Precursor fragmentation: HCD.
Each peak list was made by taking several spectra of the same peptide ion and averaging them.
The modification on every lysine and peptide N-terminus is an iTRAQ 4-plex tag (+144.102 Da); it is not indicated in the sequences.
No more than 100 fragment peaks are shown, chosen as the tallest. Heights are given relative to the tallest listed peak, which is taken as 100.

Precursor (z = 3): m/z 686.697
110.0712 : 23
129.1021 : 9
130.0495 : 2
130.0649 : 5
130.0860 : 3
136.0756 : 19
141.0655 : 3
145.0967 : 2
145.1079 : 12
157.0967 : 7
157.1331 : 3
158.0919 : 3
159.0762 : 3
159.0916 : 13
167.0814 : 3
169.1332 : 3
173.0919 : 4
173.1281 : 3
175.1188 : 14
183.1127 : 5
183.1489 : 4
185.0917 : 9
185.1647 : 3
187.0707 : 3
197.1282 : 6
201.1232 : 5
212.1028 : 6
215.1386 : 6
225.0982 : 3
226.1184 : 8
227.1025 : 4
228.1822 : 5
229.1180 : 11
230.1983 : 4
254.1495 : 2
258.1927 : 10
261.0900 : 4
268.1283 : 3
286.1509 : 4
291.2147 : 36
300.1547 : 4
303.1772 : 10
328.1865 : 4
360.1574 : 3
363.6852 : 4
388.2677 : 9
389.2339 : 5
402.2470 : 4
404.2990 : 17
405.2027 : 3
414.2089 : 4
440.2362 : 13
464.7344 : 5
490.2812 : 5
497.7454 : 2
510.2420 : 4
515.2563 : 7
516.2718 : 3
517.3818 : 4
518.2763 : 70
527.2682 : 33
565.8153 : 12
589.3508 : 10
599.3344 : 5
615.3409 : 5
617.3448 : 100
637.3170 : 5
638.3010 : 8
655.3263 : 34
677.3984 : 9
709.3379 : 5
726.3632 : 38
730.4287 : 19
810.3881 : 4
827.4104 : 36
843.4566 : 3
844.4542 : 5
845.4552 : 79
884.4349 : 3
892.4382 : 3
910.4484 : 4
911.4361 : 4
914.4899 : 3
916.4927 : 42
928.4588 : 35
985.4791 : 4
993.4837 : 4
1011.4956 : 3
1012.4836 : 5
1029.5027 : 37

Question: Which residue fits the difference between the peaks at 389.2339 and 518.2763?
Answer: gap=129.0424; residue=glutamate (E); residue mass=129.0426

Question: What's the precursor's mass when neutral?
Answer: Evaluating 3 × (m/z − 1.00728) gives 2057.069 Da.

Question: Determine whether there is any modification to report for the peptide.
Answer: No reportable modification.

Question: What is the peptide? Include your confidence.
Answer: IMEVIDAITTTAQSHQR (confidence 99%)

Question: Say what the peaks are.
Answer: H immonium at 110.07; internal TA-28 at 145.10; tag ion at 145.11; y1-17 at 158.09; internal DA-28 at 159.08; internal TA at 173.09; y1 at 175.12; internal DA at 187.07; internal IT-18 at 197.13; internal EV-28 at 201.12; internal IT at 215.14; internal SH at 225.10; internal EV at 229.12; a1 at 230.20; b1 at 258.19; internal ME at 261.09; y2-17 at 286.15; internal IDA at 300.15; y2 at 303.18; internal VID at 328.19; internal MEV at 360.16; y6^2 at 363.69; b2 at 389.23; y7-18^2 at 405.20; y7^2 at 414.21; y3 at 440.24; y8^2 at 464.73; a3 at 490.28; y4-17 at 510.24; y9^2 at 515.26; b3 at 518.28; y4 at 527.27; a4 at 589.35; b4-18 at 599.33; b4 at 617.34; y5-18 at 637.32; y5-17 at 638.30; y5 at 655.33; y6-17 at 709.34; y6 at 726.36; b5 at 730.43; y7-17 at 810.39; y7 at 827.41; b6 at 845.46; y16-17^2 at 892.44; y8-18 at 910.45; y8-17 at 911.44; b7 at 916.49; y8 at 928.46; y9-18 at 1011.50; y9-17 at 1012.48; y9 at 1029.50

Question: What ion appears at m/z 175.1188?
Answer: m/z 175.1188, ion y1, the last residue (R), charge 1+.

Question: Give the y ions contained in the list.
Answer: y1, y2, y3, y4, y5, y6, y7, y8 and y9.